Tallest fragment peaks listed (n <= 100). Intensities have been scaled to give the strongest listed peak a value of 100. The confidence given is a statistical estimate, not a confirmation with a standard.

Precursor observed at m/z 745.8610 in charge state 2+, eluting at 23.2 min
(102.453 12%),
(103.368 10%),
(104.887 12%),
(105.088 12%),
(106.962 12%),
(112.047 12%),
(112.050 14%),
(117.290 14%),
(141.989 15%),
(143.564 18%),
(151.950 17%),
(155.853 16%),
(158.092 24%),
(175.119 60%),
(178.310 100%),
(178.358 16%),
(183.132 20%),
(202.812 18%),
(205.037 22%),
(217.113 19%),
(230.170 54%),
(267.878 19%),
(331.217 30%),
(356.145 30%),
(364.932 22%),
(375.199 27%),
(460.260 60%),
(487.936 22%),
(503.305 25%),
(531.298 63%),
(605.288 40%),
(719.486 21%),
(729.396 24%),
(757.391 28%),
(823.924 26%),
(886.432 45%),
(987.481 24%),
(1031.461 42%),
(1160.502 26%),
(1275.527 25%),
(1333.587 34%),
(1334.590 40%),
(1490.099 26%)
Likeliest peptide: (tmt)-TEAPEETEAER, 99%
PTMs: a TMT 6/10/11-plex tag on the N-terminus | Elemental formula: C58[13C]4H100N15[15N]O26 | Precursor mass error: -1.7 ppm | Intensity explained: 50% | Backbone bonds with an ion: 8 of 10 | Measured neutral mass: 1489.707 Da | Residues the ladder does not order: P4-E5, A9-E10
Assignments:
y1-NH3: 158.092
y1: 175.119
tag ion: 230.170
b1: 331.217
PEE internal: 356.145
y3: 375.199
b2: 460.260
a3: 503.305
b3: 531.298
y5: 605.288
a5: 729.396
b5: 757.391
b6: 886.432
b7: 987.481
y9: 1031.461
y10: 1160.502

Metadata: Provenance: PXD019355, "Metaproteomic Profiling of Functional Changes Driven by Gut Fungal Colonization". Origin (species): Mus musculus. Proteins were digested with trypsin. Data were collected with HCD fragmentation on Orbitrap Fusion Lumos.